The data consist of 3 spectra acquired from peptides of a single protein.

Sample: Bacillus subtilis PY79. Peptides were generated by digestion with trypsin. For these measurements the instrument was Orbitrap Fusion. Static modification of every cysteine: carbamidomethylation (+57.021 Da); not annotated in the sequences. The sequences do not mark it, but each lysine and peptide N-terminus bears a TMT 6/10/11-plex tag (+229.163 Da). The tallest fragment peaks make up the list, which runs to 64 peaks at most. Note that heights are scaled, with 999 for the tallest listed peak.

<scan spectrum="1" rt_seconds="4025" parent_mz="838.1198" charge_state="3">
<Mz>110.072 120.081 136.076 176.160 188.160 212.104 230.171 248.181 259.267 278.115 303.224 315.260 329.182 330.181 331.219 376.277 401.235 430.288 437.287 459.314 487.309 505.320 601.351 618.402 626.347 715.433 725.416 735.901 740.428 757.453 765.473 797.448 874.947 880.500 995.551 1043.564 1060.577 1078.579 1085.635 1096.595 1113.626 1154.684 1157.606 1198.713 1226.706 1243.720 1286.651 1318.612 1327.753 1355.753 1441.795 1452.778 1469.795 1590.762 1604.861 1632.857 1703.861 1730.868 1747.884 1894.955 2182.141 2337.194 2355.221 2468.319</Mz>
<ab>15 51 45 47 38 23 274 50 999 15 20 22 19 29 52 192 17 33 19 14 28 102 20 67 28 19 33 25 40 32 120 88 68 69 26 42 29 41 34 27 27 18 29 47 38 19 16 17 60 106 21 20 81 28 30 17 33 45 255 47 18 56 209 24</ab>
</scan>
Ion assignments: 120.081 immonium F, 136.076 immonium Y, 230.171 tag ion, 278.115 int(NY), 303.224 a1, 331.219 b1, 376.277 y1, 430.288 b2, 459.314 a3, 487.309 b3, 505.320 y2, 601.351 b4, 618.402 y3, 740.428 b5-NH3, 757.453 b5, 765.473 y4, 797.448 b6-NH3, 880.500 y5, 995.551 b8-NH3, 1043.564 y6, 1085.635 a9, 1096.595 b9-NH3, 1113.626 b9, 1157.606 y7, 1198.713 a10, 1226.706 b10, 1286.651 y8, 1327.753 a11, 1355.753 b11, 1441.795 a12, 1452.778 b12-NH3, 1469.795 b12, 1604.861 a13, 1632.857 b13, 1730.868 b14-NH3, 1747.884 b14, 1894.955 b15, 2182.141 y17
Shortlist:
#1 TVGNRGPTTLENYDFLEK, probability 99%

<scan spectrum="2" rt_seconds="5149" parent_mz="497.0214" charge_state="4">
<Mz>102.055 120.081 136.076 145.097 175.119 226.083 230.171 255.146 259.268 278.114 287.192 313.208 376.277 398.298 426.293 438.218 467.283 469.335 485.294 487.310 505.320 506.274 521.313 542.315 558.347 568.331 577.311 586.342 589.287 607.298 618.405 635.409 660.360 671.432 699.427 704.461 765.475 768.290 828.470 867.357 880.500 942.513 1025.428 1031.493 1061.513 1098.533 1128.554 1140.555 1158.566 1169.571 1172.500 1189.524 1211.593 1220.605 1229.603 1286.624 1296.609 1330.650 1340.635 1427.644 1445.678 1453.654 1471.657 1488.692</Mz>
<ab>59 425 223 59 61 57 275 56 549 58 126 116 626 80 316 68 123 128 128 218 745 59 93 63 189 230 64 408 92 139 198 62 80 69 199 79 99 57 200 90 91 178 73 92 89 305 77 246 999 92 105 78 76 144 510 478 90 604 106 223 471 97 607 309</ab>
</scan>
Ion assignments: 102.055 immonium E, 120.081 immonium F, 136.076 immonium Y, 230.171 tag ion, 287.192 b1, 376.277 y1, 467.283 b3-H2O, 485.294 b3, 487.310 y2-H2O, 505.320 y2, 558.347 a4, 568.331 b4-H2O, 586.342 b4, 618.405 y3, 671.432 a5, 699.427 b5, 765.475 y4, 828.470 b6, 880.500 y5, 942.513 b7, 1220.605 b9
Shortlist:
#1 GPTTLENYDFLEK, probability 99%

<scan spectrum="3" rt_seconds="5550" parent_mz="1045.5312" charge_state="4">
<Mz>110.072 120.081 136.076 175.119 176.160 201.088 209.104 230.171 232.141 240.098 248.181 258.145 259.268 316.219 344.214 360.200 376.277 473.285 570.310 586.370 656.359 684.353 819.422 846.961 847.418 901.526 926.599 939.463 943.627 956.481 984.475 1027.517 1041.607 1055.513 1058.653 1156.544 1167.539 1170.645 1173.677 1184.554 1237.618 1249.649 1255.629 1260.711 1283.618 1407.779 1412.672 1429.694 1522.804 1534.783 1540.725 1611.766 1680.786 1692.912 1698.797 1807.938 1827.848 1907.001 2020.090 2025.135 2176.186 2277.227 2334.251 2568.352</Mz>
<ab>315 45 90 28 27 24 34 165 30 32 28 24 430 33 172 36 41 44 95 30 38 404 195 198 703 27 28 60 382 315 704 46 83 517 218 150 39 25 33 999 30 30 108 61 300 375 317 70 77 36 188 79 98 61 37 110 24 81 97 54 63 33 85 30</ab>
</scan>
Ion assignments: 110.072 immonium H, 120.081 immonium F, 136.076 immonium Y, 175.119 y1, 201.088 int(AE), 209.104 int(HA), 230.171 tag ion, 232.141 y2, 258.145 int(TGV), 316.219 a1, 344.214 b1, 360.200 y3, 473.285 y4, 570.310 b3, 586.370 y5, 656.359 a4, 684.353 b4, 819.422 a5, 846.961 y13(2+), 847.418 b5, 926.599 y6-NH3, 943.627 y6, 956.481 a6, 984.475 b6, 1027.517 a7, 1055.513 b7, 1058.653 y7, 1167.539 b8-NH3, 1173.677 y8, 1184.554 b8, 1255.629 a9, 1260.711 y9, 1283.618 b9, 1407.779 y10, 1412.672 b10, 1522.804 y11, 1540.725 b11, 1611.766 b12, 1680.786 b13-H2O, 1692.912 y13, 1698.797 b13, 1807.938 y14, 1827.848 b14-H2O, 1907.001 y15, 2020.090 y16, 2176.186 y18, 2277.227 y19, 2334.251 y20, 2568.352 y22
Shortlist:
#1 NPENYHAEVEQASFGTGVLVDGLDFSDDKLLQGR, probability 99%

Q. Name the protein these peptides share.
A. Catalase X (katX, P94377).

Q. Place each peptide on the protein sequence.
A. TVGNRGPTTLENYDFLEK (51-68), GPTTLENYDFLEK (56-68), NPENYHAEVEQASFGTGVLVDGLDFSDDKLLQGR (334-367).

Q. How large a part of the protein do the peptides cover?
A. The peptides cover 52 of the 547 residues, i.e. 10%.